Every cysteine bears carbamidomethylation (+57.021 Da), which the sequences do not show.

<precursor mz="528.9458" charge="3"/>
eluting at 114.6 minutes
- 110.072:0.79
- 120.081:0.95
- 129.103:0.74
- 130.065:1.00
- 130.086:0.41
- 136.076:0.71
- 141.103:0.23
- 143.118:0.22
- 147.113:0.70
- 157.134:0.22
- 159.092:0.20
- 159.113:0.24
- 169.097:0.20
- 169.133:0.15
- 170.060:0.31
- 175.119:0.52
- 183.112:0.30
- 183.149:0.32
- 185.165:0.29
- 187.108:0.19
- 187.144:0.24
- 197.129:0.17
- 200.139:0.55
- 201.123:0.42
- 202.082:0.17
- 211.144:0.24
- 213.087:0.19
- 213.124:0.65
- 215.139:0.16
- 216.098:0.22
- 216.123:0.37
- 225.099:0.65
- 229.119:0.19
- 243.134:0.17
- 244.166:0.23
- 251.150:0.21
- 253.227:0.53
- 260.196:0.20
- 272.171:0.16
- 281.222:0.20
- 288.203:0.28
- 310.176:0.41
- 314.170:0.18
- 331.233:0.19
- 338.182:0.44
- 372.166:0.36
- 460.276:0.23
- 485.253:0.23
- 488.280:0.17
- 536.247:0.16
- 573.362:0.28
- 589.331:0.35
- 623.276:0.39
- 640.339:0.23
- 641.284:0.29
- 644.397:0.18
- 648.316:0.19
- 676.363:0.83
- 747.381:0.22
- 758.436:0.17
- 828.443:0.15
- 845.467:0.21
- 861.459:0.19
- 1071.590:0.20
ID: SHLSESVSNALEALK 99%
Modified residues: none
Formula: C67H113N19O25
Precursor mass error: +0.0 ppm
Cleavages seen: 11 of 14
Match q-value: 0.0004
Protein: 3'(2'),5'-bisphosphate nucleotidase 1 (bpnt-1, Q23493)
Position in protein: 198-212
Species: Caenorhabditis elegans
Measured neutral mass: 1583.816 Da
Explained peaks:
ion	m/z
y1	147.11
y2	260.20
y3	331.23
y4	460.28
y5	573.36
y6	644.40
y7	758.44
y8	845.47
b2	225.10
b3	338.18
b6	641.28
y1-H2O	129.10
y1-NH3	130.09
y8-NH3	828.44
b5-H2O	536.25
b6-H2O	623.28
int ALE	314.17
imm. H	110.07

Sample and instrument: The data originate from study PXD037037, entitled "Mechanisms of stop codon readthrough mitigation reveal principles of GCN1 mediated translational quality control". Organisms in this study: Caenorhabditis elegans and Homo sapiens. Digestion enzyme: trypsin. Instrument used: Q Exactive HF. Fragmentation used: HCD.